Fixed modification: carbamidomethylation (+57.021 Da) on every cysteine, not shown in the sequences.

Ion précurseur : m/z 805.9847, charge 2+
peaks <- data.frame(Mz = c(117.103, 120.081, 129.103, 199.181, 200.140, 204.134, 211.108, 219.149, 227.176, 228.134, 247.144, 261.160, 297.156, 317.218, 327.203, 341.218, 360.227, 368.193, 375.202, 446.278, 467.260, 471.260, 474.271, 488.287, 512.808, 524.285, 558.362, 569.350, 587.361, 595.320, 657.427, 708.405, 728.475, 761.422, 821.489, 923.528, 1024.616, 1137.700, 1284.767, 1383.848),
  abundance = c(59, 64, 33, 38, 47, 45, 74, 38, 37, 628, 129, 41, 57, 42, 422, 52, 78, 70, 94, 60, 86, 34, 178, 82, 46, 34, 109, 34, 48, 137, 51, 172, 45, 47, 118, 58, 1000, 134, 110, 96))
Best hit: VQVFIPAQAVGAIIGK
Match confidence: very strong, 99%
Modifications: none
Molecular formula: C76H127N19O19
Precursor error: -0.4 ppm
Source protein: Insulin-like growth factor 2 mRNA-binding protein 1 (IGF2BP1, Q9NZI8)
Residues: 408-423
Taxon: Homo sapiens
Order not shown by the fragments: V1-Q2, P6-Q8, G11-I13, G15-K16
Annotation: 120.081 is Imm-F; 129.103 is y1-H2O; 199.181 is internal-II-CO; 200.140 is a2; 204.134 is y2; 211.108 is b2-NH3; 219.149 is internal-VF-CO; 227.176 is internal-II; 228.134 is b2; 247.144 is internal-VF; 261.160 is internal-FI; 297.156 is internal-PAQ; 317.218 is y3; 327.203 is b3; 341.218 is internal-VGAI; 360.227 is internal-VFI; 368.193 is internal-PAQA; 375.202 is internal-QVF; 446.278 is a4; 467.260 is internal-PAQAV; 474.271 is b4; 488.287 is internal-QVFI; 512.808 is y11++; 524.285 is internal-PAQAVG; 558.362 is y6; 569.350 is y12++; 587.361 is b5; 657.427 is y7; 728.475 is y8; 1024.616 is y11; 1137.700 is y12; 1284.767 is y13; 1383.848 is y14

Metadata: This one is from Homo sapiens. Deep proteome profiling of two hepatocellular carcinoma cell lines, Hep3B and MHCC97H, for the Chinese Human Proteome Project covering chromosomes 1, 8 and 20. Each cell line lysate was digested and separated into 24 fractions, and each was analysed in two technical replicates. Conditions of this sample: run type: fraction series; strain: Hep3B; material: cells; health: hepatocellular carcinoma; method: Q Exactive, data-dependent LC-MS/MS; fraction: fraction 20. Fragment ions were generated by HCD.